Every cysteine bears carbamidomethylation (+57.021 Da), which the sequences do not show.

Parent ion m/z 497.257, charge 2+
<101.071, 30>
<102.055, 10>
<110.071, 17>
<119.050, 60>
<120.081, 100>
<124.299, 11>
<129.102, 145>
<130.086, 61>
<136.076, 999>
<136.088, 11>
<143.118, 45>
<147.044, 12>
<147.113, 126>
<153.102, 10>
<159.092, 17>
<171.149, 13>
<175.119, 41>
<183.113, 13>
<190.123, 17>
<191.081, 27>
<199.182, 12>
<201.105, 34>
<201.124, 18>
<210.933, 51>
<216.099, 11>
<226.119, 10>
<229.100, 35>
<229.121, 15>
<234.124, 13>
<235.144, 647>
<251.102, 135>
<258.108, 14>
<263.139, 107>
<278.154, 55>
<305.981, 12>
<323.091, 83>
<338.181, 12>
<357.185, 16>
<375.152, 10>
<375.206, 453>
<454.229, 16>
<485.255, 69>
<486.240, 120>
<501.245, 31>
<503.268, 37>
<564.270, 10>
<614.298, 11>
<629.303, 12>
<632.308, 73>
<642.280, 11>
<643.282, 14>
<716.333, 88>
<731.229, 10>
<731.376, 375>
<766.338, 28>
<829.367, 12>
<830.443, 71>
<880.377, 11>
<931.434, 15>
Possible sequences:
* YVVEQPMK 99%
Modified residues: none
Cleavages seen: 7 of 7
Protein match: Acetate kinase (ackA, Q18B36)
Protein's organism: Clostridioides difficile
Observed mass: 992.499 Da
Peaks accounted for: 101.071: imm Q; 102.055: imm E; 129.102: y1-H2O; 130.086: y1-NH3; 136.076: imm Y; 147.113: y1; 201.105: internal PM-CO; 226.119: internal QP; 229.100: internal PM; 235.144: a2; 258.108: internal EQ; 263.139: b2; 278.154: y2; 357.185: y6-H2O(2+); 375.206: y3; 454.229: internal VEQP; 485.255: y4-H2O; 486.240: y4-NH3; 503.268: y4; 614.298: y5-H2O; 632.308: y5; 731.376: y6; 830.443: y7

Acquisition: Material from Clostridioides difficile 630 was analysed. Experimental condition: strain: 630; material: spores; extract: total spore proteins, urea 8 M. Proteolytic enzyme: trypsin. Instrument used: Q Exactive HF. Fragmentation used: HCD.